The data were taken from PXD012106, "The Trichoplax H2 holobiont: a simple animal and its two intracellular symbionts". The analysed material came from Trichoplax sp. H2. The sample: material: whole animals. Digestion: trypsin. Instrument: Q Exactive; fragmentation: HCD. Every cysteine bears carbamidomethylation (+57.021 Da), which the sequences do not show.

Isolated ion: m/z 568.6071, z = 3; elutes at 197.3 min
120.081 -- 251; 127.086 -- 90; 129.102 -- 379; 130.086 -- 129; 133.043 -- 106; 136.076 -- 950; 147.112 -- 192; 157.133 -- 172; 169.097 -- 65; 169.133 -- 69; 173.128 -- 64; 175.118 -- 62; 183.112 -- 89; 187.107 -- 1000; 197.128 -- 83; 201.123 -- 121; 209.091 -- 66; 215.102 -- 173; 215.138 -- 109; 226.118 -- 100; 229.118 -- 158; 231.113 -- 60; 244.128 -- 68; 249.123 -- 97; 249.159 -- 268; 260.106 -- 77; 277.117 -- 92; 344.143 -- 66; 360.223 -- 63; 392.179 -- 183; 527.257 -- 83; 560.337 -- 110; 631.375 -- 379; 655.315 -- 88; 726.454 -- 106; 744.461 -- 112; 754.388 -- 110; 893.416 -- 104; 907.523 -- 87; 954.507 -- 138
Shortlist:
1. DVEFMQSLVQHQDK - near certain, 99%
Calculated mass: 1702.7985 Da
Mass error: +0.6 ppm
Intensity explained: 40%
Protein match: Importin subunit alpha (TRIADDRAFT_56212, B3RXH6)
Precursor neutral mass: 1702.799 Da
Order not fixed by the main ion series: D1-V2, F4-Q6, S7-L8, H11-D13
Labelled peaks:
* 147.112 = y1
* 527.257 = y4
* 655.315 = y5
* 754.388 = y6
* 954.507 = y8
* 215.102 = b2
* 344.143 = b3
* 129.102 = y1-H2O
* 130.086 = y1-NH3
* 244.128 = y2-H2O
* 187.107 = a2
* 120.081 = immonium F
Probable co-eluting peptide: LDYIASLNVK, charge 2, m/z 568.32; its peaks: b2 229.118, y3 360.223, b3 392.179, y5 560.337, y6 631.375, y7 744.461, y8 907.523